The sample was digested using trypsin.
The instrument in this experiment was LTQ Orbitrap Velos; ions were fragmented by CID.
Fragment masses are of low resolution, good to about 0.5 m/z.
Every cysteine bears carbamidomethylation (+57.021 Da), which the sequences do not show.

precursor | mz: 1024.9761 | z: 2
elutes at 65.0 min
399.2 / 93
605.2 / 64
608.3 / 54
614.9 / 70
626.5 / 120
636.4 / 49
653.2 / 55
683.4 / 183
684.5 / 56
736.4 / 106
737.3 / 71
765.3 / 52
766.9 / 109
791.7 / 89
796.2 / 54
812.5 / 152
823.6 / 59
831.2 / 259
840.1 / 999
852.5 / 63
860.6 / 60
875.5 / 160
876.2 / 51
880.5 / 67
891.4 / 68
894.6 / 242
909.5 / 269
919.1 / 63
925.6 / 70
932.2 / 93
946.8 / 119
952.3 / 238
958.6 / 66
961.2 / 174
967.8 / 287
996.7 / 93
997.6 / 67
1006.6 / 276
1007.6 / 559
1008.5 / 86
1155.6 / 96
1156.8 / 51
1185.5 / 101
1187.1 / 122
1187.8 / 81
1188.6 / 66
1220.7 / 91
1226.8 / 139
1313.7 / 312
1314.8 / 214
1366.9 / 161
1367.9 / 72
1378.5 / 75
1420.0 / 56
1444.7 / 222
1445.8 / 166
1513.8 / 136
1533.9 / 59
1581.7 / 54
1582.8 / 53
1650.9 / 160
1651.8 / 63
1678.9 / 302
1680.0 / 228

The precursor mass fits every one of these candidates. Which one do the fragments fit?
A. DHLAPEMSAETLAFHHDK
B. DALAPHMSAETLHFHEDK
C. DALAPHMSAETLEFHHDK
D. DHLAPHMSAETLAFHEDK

Best fit: C

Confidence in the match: 99%
Peak annotations: y3 (399.2), y5 (683.4), y5 isotope (684.5), b7 (736.4), y13^2 (791.7), y6 (812.5), b8 (823.6), y14-18^2 (831.2), y14^2 (840.1), y15^2 (875.5), b9 (894.6), y7 (925.6), y16^2 (932.2), b17^2 (952.3), y17-18^2 (958.6), y17^2 (967.8), y9 (1155.6), y10 (1226.8), y11 (1313.7), y11 isotope (1314.8), b13 (1366.9), b13 isotope (1367.9), y12 (1444.7), y12 isotope (1445.8), b14 (1513.8), y13 (1581.7), y13 isotope (1582.8), b15 (1650.9), b15 isotope (1651.8), y14 (1678.9), y14 isotope (1680.0)